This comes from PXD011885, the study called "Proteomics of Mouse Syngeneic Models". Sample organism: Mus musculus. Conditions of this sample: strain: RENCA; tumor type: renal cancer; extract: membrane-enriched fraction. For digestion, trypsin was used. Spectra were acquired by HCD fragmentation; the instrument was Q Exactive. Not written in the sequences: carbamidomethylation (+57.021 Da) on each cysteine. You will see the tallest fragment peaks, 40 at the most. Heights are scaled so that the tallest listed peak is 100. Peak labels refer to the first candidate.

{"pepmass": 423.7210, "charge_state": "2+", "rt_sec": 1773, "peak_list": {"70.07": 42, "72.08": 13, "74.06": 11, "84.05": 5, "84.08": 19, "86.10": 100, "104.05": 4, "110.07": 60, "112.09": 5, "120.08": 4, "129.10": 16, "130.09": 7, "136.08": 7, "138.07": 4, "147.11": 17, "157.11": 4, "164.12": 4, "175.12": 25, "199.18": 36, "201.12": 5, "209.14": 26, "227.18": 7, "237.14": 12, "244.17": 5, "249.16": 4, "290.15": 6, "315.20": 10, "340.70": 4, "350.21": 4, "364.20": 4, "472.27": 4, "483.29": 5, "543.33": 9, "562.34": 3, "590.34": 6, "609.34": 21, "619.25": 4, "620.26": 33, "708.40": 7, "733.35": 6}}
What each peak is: 84.05 (imm. E-H2O); 86.10 (imm. L/I); 112.09 (imm. R-NH3); 157.11 (y_1-H2O); 175.12 (y_1); 199.18 (a_2); 227.18 (b_2); 290.15 (y_2); 620.26 (y_5); 733.35 (y_6)
ID: LLSNEDR 95%
PTMs: none
Chemical formula: C34H59N11O14
Theoretical neutral mass: 845.4243 Da
Share of listed intensity explained: 40%
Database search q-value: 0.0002
Measured neutral mass: 845.427 Da